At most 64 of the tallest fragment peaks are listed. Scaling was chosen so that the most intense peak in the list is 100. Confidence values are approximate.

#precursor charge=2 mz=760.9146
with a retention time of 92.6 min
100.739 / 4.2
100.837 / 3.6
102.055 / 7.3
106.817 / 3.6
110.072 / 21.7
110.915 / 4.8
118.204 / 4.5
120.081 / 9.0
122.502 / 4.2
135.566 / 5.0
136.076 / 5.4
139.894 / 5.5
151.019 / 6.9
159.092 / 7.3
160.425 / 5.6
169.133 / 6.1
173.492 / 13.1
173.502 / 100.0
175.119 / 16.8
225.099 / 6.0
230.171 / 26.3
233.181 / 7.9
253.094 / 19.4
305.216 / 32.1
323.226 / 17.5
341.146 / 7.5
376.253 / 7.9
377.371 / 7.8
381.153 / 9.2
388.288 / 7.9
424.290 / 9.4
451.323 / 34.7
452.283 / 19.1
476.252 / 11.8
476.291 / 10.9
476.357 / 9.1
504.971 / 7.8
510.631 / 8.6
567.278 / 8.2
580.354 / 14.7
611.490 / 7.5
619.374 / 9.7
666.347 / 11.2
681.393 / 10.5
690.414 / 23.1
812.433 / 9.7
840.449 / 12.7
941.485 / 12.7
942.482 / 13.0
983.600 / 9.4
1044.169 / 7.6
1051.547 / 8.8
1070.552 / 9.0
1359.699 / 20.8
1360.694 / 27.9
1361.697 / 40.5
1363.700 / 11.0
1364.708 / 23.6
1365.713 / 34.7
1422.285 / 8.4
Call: (tmtpro)-FQTMEEK(tmtpro), probability 0.99
Modifications: a TMTpro tag on the N-terminus and a TMTpro tag on K7; Monoisotopic mass: 1519.8202 Da; Precursor mass error: -3.6 ppm; Matched intensity: 22%; Cleavages seen: 5 of 6; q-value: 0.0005; Measured neutral mass: 1519.815 Da; Order not shown by the fragments: Q2-T3
Interpreted peaks: [(102.055, "imm E"), (120.081, "imm F"), (305.216, "intact tag"), (424.290, "a1"), (451.323, "y1"), (452.283, "b1"), (681.393, "b3"), (812.433, "b4"), (840.449, "y4"), (941.485, "b5"), (942.482, "b5 isotope"), (1051.547, "y6-H2O")]

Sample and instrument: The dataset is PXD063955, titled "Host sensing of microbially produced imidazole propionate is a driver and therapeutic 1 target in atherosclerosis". The origin of the sample is Mus musculus. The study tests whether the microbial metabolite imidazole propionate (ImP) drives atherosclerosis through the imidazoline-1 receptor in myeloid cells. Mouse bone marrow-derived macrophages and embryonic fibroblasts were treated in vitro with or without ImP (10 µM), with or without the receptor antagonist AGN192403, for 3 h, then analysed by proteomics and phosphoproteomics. Enzyme used for proteolysis: trypsin. Measured on Orbitrap Fusion (HCD).